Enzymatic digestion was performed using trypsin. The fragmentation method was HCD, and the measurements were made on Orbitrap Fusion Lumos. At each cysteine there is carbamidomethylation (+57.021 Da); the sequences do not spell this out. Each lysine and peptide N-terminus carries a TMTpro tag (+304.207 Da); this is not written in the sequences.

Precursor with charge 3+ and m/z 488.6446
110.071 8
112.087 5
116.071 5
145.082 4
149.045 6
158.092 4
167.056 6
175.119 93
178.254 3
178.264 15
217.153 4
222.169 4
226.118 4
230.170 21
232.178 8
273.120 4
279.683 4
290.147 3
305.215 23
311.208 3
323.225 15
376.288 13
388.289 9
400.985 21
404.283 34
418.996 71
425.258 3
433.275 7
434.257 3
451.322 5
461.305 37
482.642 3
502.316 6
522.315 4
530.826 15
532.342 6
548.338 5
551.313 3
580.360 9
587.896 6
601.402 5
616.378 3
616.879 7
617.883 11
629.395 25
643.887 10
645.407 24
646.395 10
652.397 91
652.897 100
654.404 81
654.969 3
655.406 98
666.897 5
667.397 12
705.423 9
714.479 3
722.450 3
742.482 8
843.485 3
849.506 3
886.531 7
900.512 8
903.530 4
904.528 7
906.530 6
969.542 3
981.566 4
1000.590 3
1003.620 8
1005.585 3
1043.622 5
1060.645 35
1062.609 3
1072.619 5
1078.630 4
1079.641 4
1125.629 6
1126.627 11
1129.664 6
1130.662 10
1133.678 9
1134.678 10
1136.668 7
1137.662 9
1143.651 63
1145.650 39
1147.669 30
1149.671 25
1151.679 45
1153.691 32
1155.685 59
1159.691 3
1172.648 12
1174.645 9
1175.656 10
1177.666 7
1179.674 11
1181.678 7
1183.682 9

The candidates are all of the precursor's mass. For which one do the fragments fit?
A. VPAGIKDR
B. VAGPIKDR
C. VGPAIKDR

Option C. The matched b and y ions number 10 for A, 11 for B and 13 for C.

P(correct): 99%
Peak annotations:
112.087,imm. R-NH3
158.092,y_1-NH3
175.119,y_1
226.118,int. GPA
273.120,y_2-NH3
290.147,y_2
305.215,whole tag
376.288,a_1
404.283,b_1
461.305,b_2
482.642,parent-H2O 3+
502.316,y_6 2+
522.315,y_7-NH3 2+
530.826,y_7 2+
587.896,b_6 2+
601.402,a_4
629.395,b_4
645.407,b_7 2+
705.423,y_3-NH3
714.479,a_5
722.450,y_3
742.482,b_5
1003.620,y_6
1043.622,y_7-NH3
1060.645,y_7